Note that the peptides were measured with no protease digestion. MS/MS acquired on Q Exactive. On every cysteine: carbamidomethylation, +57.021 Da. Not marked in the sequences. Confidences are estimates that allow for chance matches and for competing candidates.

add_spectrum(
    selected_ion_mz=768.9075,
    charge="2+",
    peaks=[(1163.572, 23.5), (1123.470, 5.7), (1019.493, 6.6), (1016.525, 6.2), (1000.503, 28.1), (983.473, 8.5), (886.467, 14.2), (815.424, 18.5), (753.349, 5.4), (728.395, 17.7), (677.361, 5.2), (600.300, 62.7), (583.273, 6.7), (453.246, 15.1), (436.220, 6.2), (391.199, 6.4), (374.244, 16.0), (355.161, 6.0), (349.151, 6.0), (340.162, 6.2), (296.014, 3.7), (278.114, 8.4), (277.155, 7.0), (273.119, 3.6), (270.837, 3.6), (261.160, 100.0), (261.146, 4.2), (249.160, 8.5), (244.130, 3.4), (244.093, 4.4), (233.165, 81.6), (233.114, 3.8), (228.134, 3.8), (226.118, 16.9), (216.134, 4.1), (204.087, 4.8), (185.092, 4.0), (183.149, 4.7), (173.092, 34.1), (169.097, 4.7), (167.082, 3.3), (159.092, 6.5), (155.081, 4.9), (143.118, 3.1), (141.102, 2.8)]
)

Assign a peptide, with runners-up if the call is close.
IFIYNASKPQNLE [99%]

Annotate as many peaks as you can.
[(261.146, "y2"), (600.300, "y5"), (728.395, "y6"), (815.424, "y7"), (886.467, "y8"), (1000.503, "y9"), (1163.572, "y10"), (261.160, "b2"), (374.244, "b3"), (583.273, "y5-NH3"), (983.473, "y9-NH3"), (233.165, "a2"), (216.134, "internal SK"), (226.118, "internal PQ"), (228.134, "internal NL"), (249.160, "internal IY-CO"), (273.119, "internal NAS"), (277.155, "internal IY"), (278.114, "internal YN"), (340.162, "internal PQN"), (349.151, "internal YNA"), (391.199, "internal IYN"), (453.246, "internal PQNL")]

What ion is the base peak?
m/z 261.160 is b2: the first 2 residues (IF), charge 1+.

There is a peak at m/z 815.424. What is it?
m/z 815.424 is y7: the last 7 residues (SKPQNLE), charge 1+.

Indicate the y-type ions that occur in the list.
y2, y5, y6, y7, y8, y9 and y10.